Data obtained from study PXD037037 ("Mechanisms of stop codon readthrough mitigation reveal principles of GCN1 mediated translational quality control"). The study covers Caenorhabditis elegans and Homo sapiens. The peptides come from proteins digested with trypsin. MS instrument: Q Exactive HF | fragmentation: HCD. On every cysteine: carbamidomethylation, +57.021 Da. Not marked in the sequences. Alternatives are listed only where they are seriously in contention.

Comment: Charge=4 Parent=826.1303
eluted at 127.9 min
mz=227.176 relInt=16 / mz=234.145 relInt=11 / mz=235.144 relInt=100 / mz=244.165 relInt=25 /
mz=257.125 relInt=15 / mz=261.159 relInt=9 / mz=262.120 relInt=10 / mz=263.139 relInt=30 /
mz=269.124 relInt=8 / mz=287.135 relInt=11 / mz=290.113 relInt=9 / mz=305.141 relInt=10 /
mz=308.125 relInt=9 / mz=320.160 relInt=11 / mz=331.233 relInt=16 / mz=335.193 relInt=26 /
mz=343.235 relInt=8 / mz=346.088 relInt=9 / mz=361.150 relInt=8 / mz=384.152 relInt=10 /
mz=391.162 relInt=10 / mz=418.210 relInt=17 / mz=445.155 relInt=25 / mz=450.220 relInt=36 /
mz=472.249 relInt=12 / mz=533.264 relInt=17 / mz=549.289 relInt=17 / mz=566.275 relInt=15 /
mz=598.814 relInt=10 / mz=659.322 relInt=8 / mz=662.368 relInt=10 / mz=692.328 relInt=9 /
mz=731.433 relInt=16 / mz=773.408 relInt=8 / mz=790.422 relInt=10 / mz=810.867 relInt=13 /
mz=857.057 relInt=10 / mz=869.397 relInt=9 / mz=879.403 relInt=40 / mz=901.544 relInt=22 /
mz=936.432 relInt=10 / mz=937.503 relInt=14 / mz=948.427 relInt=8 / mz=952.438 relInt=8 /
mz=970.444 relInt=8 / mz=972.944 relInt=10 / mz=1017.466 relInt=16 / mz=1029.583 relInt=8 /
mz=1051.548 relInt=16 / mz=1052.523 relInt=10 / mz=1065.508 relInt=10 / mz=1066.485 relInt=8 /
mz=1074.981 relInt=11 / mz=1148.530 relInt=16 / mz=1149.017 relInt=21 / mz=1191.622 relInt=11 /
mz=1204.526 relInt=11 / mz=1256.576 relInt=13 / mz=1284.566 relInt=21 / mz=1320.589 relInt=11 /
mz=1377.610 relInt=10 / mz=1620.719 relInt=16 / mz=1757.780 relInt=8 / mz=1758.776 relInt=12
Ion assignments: 234.145: y2, 235.144: a2, 257.125: int(AAN), 262.120: int(NF), 263.139: b2, 287.135: int(GSAA), 290.113: int(YGS-H2O), 308.125: int(YGS), 320.160: b3, 335.193: y3, 391.162: int(QFD), 450.220: y4, 549.289: y5, 659.322: y11++, 662.368: y6, 773.408: y7-NH3, 790.422: y7, 810.867: y14++, 879.403: y15++, 937.503: y8, 1017.466: y17++, 1051.548: y9, 1066.485: y18-NH3++, 1074.981: y18++, 1148.530: y19++, 1284.566: y22++, 1320.589: b24++, 1620.719: y14, 1757.780: y15, 1758.776: y15 isotope
Ranking:
- VYGSAANAGSQFDYIHGMDEHNFQLVDTSK (very high)
Elemental formula: C144H209N39O49S
Calculated mass: 3300.4782 Da
Precursor error: +4.2 ppm
Explained intensity: 56%
Protein match: Eukaryotic translation initiation factor 3 subunit D (eif-3.D, P30642)
Residues: 66-95
Residues the ladder does not order: V1-Y2, S4-A8, G9-Q11, Y14-I15, G17-D19, E20-H21, S29-K30